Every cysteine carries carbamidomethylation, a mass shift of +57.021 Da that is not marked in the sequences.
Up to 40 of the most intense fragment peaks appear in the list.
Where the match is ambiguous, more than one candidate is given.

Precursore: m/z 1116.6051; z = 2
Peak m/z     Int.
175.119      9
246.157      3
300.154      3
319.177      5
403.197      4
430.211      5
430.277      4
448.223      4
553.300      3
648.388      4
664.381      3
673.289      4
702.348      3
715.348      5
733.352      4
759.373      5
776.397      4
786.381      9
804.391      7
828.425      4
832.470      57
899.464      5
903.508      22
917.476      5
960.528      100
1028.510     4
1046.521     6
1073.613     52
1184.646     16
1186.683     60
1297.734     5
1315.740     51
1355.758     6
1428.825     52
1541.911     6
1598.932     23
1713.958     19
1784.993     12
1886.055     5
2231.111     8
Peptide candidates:
* AAGFTADGLLELLGAPAYAALAR (firm, 99%)
Elemental formula: C102H162N26O30
Theoretical neutral mass: 2231.1950 Da
Precursor mass error: +0.3 ppm
Bond coverage: 16 of 22
Protein match: Ribosomal RNA small subunit methyltransferase C (rsmC, A0ABY3Z1P8)
Organism: Streptomyces rimosus
Measured neutral mass: 2231.196 Da
Peak labels: y1 at 175.119, y2 at 246.157, internal-APAY at 403.197, b5-H2O at 430.211, y4 at 430.277, b5 at 448.223, y6 at 664.381, b8-H2O at 673.289, a9 at 776.397, b9-H2O at 786.381, b9 at 804.391, y8 at 832.470, b10-H2O at 899.464, y9 at 903.508, b10 at 917.476, y10 at 960.528, b11-H2O at 1028.510, b11 at 1046.521, y11 at 1073.613, y13-H2O at 1297.734, y13 at 1315.740, y14 at 1428.825, y15 at 1541.911, y16 at 1598.932, y17 at 1713.958, y18 at 1784.993, y19 at 1886.055

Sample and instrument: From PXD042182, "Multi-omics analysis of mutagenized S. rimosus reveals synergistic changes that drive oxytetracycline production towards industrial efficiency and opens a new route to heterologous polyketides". The sample was taken from Streptomyces rimosus subsp. rimosus. Conditions of this sample: material: cells. Enzyme: trypsin. Measurements were performed with Q Exactive HF as the instrument. Processing: isotope clusters collapsed and converted to charge 1; other peaks left as measured.